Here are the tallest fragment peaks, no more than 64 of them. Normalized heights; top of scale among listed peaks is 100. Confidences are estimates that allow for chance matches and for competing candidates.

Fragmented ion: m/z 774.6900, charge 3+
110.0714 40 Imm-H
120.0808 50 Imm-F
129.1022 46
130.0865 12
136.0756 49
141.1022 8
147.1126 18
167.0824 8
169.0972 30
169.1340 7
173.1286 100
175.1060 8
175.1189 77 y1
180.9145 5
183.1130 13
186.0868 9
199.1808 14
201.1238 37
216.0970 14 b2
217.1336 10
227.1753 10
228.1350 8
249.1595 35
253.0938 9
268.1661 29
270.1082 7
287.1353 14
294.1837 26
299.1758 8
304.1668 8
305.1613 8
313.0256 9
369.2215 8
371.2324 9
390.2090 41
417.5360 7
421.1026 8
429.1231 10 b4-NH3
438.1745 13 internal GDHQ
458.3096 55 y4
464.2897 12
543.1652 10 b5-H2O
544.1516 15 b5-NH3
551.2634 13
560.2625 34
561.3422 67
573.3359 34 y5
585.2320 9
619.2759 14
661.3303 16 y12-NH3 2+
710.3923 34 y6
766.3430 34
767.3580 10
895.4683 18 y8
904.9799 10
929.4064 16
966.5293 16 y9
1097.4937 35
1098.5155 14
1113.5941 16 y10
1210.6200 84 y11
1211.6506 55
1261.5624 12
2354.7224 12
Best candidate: QSDDDIGDHQPFANAHDVLAR via the M+1 peak, high
Molecular formula: C97H145N31O36 | Monoisotopic mass: 2320.0469 Da | Backbone bonds with an ion: 9 of 20 | Protein: Transmembrane protein 9B (TMEM9B, Q9NQ34) | Residues: 141-161 | Taxon: Homo sapiens | Precursor neutral mass: 2321.048 Da (M+1 peak) | Order not shown by the fragments: Q1-S2, D3-Q10, N14-A15, V18-A20

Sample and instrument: The sample derives from Homo sapiens. Peptides were fragmented with HCD.